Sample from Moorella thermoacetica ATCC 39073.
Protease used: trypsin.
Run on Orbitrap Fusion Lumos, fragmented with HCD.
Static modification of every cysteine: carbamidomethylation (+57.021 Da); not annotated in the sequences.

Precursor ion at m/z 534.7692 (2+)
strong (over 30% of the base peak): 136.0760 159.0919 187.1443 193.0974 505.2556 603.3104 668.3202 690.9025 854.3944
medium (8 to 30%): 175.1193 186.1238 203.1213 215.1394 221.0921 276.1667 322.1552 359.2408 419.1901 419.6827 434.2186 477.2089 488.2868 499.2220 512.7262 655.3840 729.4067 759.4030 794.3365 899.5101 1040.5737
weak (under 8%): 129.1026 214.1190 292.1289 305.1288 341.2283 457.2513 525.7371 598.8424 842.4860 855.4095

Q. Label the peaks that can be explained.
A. 175.12 [y(1)+ +R]; 434.22 [y(4)+ +GMA]; 505.26 [y(5)+ +A]; 668.32 [y(6)+ +Y]; 854.39 [y(7)+ +W]; 215.14 [b(2)+ +TL]; 419.19 [y(7)-NH3++]; 187.14 [a(2)+]; 136.08 [immonium Y]; 159.09 [immonium W]

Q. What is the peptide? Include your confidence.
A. TLWYAGMAR (99%)
Probably mixed in: GYALRPALGVDELAR/3 at m/z 534.30, with 221.09 [b(2)+]; 292.13 [b(3)+]; 359.24 [y(3)+]; 488.29 [y(4)+]; 603.31 [y(5)+]; 729.41 [b(7)+]; 759.40 [y(7)+]; 842.49 [b(8)+]; 899.51 [b(9)+]; 1040.57 [y(10)+]